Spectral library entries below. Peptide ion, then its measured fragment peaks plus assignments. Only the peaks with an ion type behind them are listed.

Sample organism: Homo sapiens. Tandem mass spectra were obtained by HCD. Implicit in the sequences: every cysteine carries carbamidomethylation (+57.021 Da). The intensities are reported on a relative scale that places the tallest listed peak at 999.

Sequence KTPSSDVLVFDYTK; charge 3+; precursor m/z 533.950
120.082 178 (immonium F)
129.104 218 (y1-H2O)
130.087 50 (y1-NH3)
136.077 127 (immonium Y)
147.114 111 (y1)
185.094 17 (internal-PS)
185.167 155 (internal-VL-CO)
212.141 19 (b2-H2O)
213.162 55 (internal-VL)
219.151 56 (internal-VF-CO)
230.152 78 (b2)
247.147 35 (internal-VF)
248.163 210 (y2)
263.105 60 (internal-FD)
265.120 33 (internal-YT)
337.166 16 (y5++)
362.174 120 (internal-VFD)
380.149 35 (internal-DYT)
386.702 39 (y6++)
387.154 287 (internal-PSSD)
411.228 246 (y3)
426.169 55 (internal-FDY)
486.224 229 (internal-PSSDV)
526.255 276 (y4)
598.290 59 (b6-H2O)
599.307 135 (internal-PSSDVL)
616.299 521 (b6)
673.325 999 (y5)
687.372 97 (a7)
697.357 162 (b7-H2O)
715.368 728 (b7)
754.388 19 (y6-H2O)
772.395 764 (y6)
800.458 42 (a8)
810.442 67 (b8-H2O)
828.453 366 (b8)
885.480 275 (y7)
927.523 44 (b9)
Confidence: 99%